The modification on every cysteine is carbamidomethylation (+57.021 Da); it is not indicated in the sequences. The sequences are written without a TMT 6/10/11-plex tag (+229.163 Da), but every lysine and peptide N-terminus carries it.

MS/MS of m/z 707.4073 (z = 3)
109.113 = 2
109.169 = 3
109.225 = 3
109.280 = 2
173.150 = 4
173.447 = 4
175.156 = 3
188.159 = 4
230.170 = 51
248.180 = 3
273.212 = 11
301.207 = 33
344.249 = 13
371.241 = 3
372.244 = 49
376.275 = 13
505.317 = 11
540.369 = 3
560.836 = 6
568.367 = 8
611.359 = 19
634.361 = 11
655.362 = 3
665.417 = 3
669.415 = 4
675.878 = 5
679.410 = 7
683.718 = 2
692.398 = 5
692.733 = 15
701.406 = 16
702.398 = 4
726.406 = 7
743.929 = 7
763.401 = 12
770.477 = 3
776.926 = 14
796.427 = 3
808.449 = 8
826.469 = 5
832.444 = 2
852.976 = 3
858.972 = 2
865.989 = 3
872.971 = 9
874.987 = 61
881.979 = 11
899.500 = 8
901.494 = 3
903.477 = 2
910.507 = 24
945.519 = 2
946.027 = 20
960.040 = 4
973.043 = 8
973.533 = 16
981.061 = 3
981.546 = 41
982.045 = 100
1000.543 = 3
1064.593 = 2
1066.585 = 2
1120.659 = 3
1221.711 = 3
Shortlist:
1. AAPVTTETKEEEK (99%)
Mods: only the fixed ones | Explained intensity: 60% | Bond coverage: 12 of 12 | Measured neutral mass: 2119.200 Da | Order taken from the database: none
Assigned peaks: 874.987: y11++; 230.170: whole tag; 372.244: b2; 301.207: b1; 910.507: y12++; 611.359: y6++; 701.406: precursor-H2O+++; 776.926: y9++; 376.275: y1; 344.249: a2; 763.401: y4; 273.212: a1; 634.361: y3; 505.317: y2; 872.971: b12++; 808.449: b11++; 899.500: b7; 568.367: b4; 726.406: y8++; 743.929: b10++; 679.410: b9++; 560.836: y5++; 826.469: y10++; 675.878: y7++; 669.415: b5; 865.989: y11-H2O++; 540.369: a4; 1120.659: y5; 901.494: y12-H2O++; 1000.543: b8; 1221.711: y6

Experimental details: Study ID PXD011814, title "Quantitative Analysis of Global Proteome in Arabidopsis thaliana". The sample is from Arabidopsis thaliana. The sample: material: seedling. Proteolysis: trypsin. The peptide ions were fragmented by HCD; the mass spectrometer was Q Exactive.